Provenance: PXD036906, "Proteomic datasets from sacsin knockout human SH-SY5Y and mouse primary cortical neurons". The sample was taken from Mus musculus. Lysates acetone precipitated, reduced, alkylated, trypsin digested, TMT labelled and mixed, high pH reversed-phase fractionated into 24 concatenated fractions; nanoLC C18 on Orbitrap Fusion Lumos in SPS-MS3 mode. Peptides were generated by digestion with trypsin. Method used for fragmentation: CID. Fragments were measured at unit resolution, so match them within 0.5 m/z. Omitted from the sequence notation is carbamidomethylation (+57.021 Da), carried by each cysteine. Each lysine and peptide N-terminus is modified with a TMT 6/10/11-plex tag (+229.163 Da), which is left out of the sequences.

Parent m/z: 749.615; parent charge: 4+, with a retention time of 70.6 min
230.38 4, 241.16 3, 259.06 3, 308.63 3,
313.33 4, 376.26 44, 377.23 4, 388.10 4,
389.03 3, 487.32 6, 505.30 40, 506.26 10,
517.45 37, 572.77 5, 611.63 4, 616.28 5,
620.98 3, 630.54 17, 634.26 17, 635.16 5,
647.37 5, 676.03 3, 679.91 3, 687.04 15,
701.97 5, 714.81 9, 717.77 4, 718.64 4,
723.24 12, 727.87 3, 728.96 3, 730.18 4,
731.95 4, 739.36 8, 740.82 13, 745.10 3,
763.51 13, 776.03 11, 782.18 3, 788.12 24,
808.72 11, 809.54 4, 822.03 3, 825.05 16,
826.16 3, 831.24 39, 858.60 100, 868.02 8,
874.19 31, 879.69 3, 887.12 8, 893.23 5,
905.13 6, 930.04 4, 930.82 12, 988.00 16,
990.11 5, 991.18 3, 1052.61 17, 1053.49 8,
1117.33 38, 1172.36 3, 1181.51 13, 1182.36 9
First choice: ESDDKPEIEDVGSDEEEEEK - confident
Elemental formula: C116[13C]12H202N25[15N]3O53
Intensity explained: 58%
Cleavages seen: 13 of 19
Protein's organism: Mus musculus
Precursor neutral mass: 2994.431 Da
Order not fixed by the main ion series: E1-K5, P6-E7, E9-D10
Peak annotations: y1 376.26, y2 505.30, y3 634.26, y4 763.51, b5++ 517.45, b7++ 630.54, b8++ 687.04, b10++ 808.72, b11++ 858.60, b12++ 887.12, b13++ 930.82, b14++ 988.00, b15++ 1052.61, b16++ 1117.33, b17++ 1181.51, y2-H2O 487.32, y3-H2O 616.28, y1 13C 377.23, y2 13C 506.26, y3 13C 635.16